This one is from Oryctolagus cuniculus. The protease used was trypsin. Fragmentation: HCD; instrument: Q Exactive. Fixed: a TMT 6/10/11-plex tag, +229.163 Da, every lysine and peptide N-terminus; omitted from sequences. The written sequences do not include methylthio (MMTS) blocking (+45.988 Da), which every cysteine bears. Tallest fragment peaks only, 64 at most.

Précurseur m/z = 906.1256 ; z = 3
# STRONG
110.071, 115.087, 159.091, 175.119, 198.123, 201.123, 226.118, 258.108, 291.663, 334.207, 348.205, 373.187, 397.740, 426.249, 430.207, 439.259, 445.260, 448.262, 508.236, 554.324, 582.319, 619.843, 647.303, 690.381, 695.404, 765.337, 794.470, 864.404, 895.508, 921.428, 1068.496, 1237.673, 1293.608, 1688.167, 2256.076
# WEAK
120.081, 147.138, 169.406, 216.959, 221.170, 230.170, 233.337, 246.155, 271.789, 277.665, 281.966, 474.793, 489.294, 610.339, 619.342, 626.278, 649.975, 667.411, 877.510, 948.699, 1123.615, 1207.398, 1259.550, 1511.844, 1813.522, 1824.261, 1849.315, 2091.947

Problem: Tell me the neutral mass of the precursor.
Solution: 2715.355 Da, obtained as 3 × (m/z − 1.00728).

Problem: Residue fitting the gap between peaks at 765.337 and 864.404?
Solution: The gap is 99.067, which matches valine (V), residue mass 99.068.

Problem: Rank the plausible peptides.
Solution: TNHLVTVEGGWPQFGVGAEICAR
Probability correct: 99%

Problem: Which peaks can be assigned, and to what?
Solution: 582.319 [b3], 439.259 [b6-H2O²⁺], 226.118 [internal PQ], 159.091 [imm W], 1293.608 [y12], 291.663 [b3²⁺], 794.470 [b5], 765.337 [y7], 348.205 [b4²⁺], 397.740 [b5²⁺], 921.428 [y9], 695.404 [b4], 448.262 [b6²⁺], 1068.496 [y10], 198.123 [internal PQ-CO], 430.207 [internal PQFG], 445.260 [b2], 175.119 [y1], 1237.673 [b10], 110.071 [imm H], 554.324 [a3], 201.123 [internal VT], 864.404 [y8], 508.236 [y4], 373.187 [internal PQF], 258.108 [internal GAE], 619.843 [b10²⁺+i], 647.303 [y12²⁺], 877.510 [b6-H2O], 246.155 [y2], 667.411 [a4], 230.170 [cleaved tag], 610.339 [b10-H2O²⁺], 619.342 [b10²⁺], 120.081 [imm F]